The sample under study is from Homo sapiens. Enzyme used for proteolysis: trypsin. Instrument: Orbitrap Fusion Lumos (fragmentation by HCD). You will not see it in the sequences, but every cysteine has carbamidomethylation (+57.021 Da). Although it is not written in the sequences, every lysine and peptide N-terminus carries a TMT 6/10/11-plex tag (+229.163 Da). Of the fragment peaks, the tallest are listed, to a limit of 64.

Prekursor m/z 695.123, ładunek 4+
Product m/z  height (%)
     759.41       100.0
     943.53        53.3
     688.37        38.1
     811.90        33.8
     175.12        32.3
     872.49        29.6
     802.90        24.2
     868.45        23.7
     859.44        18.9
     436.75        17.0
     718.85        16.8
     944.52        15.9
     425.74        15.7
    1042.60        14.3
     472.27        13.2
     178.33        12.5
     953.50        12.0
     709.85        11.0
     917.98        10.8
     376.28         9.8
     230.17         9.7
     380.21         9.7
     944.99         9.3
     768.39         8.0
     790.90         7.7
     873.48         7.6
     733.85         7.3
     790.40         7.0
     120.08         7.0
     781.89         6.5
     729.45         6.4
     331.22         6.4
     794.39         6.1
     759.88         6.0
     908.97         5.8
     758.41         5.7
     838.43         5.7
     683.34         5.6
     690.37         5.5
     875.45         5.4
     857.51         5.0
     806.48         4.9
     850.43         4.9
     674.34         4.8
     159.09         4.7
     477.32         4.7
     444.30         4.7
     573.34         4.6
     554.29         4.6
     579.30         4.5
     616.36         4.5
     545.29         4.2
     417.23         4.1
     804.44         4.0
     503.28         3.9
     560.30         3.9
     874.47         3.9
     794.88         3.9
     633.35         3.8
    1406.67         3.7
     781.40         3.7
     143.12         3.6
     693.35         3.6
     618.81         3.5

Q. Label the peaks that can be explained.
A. y1 175.12, cleaved tag 230.17, b1 331.22, y6-17^2+ 417.23, y6^2+ 425.74, b2 444.30, y9-18^2+ 545.29, y9^2+ 554.29, b3 573.34, y15^3+ 579.30, y10^2+ 618.81, y11^2+ 683.34, b4 688.37, y12-18^2+ 709.85, y12^2+ 718.85, b5 759.41, y13-17^2+ 759.88, y13^2+ 768.39, y14-18^2+ 802.90, y14^2+ 811.90, y15-18^2+ 859.44, y15^2+ 868.45, b6 872.49, y16-18^2+ 908.97, y16^2+ 917.98, b7 943.53, y17-17^2+ 944.99, y17^2+ 953.50, b8 1042.60

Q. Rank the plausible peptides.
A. TIEDAIAVLSVAEEAADRHPERR [high]

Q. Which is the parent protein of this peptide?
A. Coiled-coil domain-containing protein 124 (CCDC124, Q96CT7), residues 146 to 168.

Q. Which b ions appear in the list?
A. b1, b2, b3, b4, b5, b6, b7 and b8.

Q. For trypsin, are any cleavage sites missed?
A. The enzyme failed to cut after R18 and R22, giving a count of 2.